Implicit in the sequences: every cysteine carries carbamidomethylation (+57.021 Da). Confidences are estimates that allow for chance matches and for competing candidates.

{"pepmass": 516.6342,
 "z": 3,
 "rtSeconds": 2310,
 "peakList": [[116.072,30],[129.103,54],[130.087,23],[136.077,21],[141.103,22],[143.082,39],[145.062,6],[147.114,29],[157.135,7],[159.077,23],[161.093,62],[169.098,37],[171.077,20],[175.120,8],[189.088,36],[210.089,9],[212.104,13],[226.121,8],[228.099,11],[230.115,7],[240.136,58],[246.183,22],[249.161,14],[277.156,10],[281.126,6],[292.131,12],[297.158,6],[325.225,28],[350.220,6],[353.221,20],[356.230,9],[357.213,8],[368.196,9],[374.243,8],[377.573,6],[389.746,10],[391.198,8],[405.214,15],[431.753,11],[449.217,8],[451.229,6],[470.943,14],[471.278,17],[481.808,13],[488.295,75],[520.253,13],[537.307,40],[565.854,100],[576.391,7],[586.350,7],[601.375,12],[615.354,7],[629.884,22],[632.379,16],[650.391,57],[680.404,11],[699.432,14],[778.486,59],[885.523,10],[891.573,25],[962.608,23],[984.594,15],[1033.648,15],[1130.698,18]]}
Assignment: TSTGAPAAIKKLYQV (confidence 98%)
Mods: none; Elemental formula: C70H118N18O21; Monoisotopic mass: 1546.8719 Da; Explained intensity: 48%; Bonds covered: 9 of 14; From protein: Macrophage-capping protein (CAPG, P40121)
Annotated peaks:
* 136.077 = imm Y
* 161.093 = a2
* 171.077 = b2-H2O
* 189.088 = b2
* 212.104 = TGA-H2O internal
* 226.121 = GAP internal
* 230.115 = TGA internal
* 240.136 = APA internal
* 297.158 = GAPA internal
* 353.221 = PAAI internal
* 389.746 = y6++
* 391.198 = y3-H2O
* 405.214 = LYQ internal
* 481.808 = y8++
* 565.854 = y10++
* 601.375 = y11++
* 629.884 = y12++
* 650.391 = y5
* 680.404 = y13++
* 778.486 = y6
* 891.573 = y7
* 962.608 = y8
* 1033.648 = y9
* 1130.698 = y10

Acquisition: organism=Homo sapiens. Fragmentation | HCD.